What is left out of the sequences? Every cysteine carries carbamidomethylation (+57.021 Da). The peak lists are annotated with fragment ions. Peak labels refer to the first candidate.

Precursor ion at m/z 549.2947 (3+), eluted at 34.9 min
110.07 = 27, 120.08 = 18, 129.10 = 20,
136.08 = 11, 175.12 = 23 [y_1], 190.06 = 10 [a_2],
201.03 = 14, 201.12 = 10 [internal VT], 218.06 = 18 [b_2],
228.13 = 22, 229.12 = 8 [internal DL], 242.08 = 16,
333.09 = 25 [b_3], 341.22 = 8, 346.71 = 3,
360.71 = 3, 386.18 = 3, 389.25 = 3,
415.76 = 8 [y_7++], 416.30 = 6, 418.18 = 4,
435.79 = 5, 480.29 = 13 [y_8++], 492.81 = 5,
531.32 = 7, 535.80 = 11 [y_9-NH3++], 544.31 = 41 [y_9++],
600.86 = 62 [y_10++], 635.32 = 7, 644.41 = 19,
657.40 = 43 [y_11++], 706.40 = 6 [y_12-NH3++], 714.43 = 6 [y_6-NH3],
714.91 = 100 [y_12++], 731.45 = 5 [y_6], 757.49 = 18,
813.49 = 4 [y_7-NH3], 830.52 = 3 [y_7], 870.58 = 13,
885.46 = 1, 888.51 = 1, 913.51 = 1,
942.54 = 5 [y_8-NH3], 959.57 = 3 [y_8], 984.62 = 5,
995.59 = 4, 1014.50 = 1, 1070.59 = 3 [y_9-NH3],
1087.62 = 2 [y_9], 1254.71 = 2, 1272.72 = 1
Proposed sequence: GCDLLQEVSVTIRR (0.99)
Mods: only the fixed ones; Elemental formula: C68H120N22O23S; Matched intensity: 62%; Backbone bonds with an ion: 8 of 13; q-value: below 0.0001; Protein match: Dual E2 ubiquitin-conjugating enzyme/E3 ubiquitin-protein ligase BIRC6 (BIRC6, Q9NR09); Organism: Homo sapiens; Neutral mass: 1644.862 Da

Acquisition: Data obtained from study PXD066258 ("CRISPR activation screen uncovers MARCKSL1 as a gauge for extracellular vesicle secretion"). The sample was sourced from Homo sapiens. Proteins were subjected to digestion with trypsin. MS/MS fragmentation: HCD.